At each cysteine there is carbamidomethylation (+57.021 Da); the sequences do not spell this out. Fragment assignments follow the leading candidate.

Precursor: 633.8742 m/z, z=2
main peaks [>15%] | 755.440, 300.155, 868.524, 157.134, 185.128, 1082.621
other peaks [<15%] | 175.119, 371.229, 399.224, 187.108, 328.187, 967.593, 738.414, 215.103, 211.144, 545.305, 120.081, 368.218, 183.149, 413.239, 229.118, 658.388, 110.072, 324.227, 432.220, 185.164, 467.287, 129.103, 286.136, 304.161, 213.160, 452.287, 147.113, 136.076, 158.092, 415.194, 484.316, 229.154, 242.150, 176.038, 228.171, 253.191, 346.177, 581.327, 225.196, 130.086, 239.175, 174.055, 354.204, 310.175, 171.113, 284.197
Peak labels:
m/z 175.119: y1 +R
m/z 304.161: y2 +E
m/z 432.220: y3 +Q
m/z 545.305: y4 +L
m/z 658.388: y5 +L
m/z 755.440: y6 +P
m/z 868.524: y7 +L
m/z 967.593: y8 +V
m/z 1082.621: y9 +D
m/z 185.128: b2 +AL
m/z 300.155: b3 +D
m/z 399.224: b4 +V
m/z 158.092: y1-NH3
m/z 415.194: y3-NH3
m/z 738.414: y6-NH3
m/z 157.134: a2
m/z 371.229: a4
m/z 183.149: internal-LP-CO
m/z 185.164: internal-VL-CO
m/z 187.108: internal-DV-CO
m/z 211.144: internal-LP
m/z 213.160: internal-VL
m/z 215.103: internal-DV
m/z 229.118: internal-LD
m/z 242.150: internal-LQ
m/z 324.227: internal-LPL
m/z 328.187: internal-LDV
m/z 452.287: internal-PLLQ
m/z 581.327: internal-PLLQE
Peptide matches:
1) ALDVLPLLQER, confident
Formula: C57H99N15O17; Calculated monoisotopic mass: 1265.7343 Da; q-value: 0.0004; Neutral mass: 1265.734 Da

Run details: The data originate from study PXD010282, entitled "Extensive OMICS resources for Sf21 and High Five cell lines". The study covers Spodoptera frugiperda and Trichoplusia ni. Experimental condition: strain: Sf21; material: cells; extract: tryptic peptides, high pH reversed-phase prefractionated; method: MaxQuant Andromeda peak list, HCD FTMS. The proteins underwent trypsin digestion. Note that fragments of known charge are reported as if singly charged.